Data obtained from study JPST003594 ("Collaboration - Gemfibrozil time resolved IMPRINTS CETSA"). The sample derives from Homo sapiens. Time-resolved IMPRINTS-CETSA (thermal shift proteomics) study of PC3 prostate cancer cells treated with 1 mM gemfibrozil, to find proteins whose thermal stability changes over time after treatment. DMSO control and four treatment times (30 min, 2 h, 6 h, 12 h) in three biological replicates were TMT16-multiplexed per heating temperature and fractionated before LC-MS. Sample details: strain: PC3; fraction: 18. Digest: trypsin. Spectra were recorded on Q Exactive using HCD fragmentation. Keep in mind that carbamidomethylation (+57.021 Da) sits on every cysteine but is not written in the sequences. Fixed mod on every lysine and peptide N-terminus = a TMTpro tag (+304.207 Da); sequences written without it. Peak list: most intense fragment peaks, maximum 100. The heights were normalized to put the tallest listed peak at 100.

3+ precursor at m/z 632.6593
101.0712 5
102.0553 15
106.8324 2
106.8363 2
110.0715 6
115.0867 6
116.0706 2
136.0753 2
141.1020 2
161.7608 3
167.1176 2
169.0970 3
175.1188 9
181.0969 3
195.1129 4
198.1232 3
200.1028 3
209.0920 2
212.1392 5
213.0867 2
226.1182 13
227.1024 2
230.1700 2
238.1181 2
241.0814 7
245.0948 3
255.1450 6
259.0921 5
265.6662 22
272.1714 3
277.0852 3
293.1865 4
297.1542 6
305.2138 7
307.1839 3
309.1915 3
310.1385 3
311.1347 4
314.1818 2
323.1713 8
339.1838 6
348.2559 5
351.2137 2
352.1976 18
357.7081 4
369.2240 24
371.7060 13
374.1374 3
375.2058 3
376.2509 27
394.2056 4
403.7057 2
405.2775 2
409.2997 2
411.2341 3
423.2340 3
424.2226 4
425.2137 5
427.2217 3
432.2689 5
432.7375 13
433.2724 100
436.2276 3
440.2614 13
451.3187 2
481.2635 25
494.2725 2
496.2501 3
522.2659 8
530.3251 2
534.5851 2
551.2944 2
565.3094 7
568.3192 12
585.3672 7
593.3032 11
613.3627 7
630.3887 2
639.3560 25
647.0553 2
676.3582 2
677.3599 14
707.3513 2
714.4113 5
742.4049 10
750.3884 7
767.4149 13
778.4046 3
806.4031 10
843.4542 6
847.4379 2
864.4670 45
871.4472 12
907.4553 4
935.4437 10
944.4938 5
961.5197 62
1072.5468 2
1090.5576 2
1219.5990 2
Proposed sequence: AGPM[Oxidation]EEPPQAQAPPR
Match probability: 99%
Chemical formula: C75[13C]7H131N21[15N]2O26S
Calculated mass: 1894.9532 Da
Error: +1.5 ppm
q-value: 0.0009
Measured neutral mass: 1894.956 Da
Peak labels:
y1 175.1188
y2 272.1714
y3 369.2240
y4 440.2614
y5 568.3192
y6 639.3560
y7 767.4149
y8 864.4670
y8(2+) 432.7375
y9 961.5197
y9(2+) 481.2635
y10 1090.5576
y11 1219.5990
b1 376.2509
b2 433.2724
b3 530.3251
b4 677.3599
b5 806.4031
b6 935.4437
y2-17 255.1450
y3-18 351.2137
y3-17 352.1976
y4-17 423.2340
y5-17 551.2944
y7-17 750.3884
y8-17 847.4379
y8-17(2+) 424.2226
y9-17 944.4938
y10-18 1072.5468
b4-64 613.3627
b5-64 742.4049
b6-64 871.4472
a1 348.2559
a2 405.2775
a5 778.4046
a6 907.4553
AP-28 internal 141.1020
PP-28 internal 167.1176
AP internal 169.0970
PP internal 195.1129
PQ-28 internal 198.1232
QA internal 200.1028
EP-18 internal 209.0920
PQ internal 226.1182
EP internal 227.1024
EE-18 internal 241.0814
PM[Oxidation] internal 245.0948
EE internal 259.0921
M[Oxidation]E internal 277.0852
PQA internal 297.1542
PPQ internal 323.1713
PM[Oxidation]E internal 374.1374
PPQA internal 394.2056
PQAQ internal 425.2137
PQAQA internal 496.2501
PPQAQ internal 522.2659
PPQAQA internal 593.3032
Q immonium 101.0712
E immonium 102.0553
intact tag 305.2138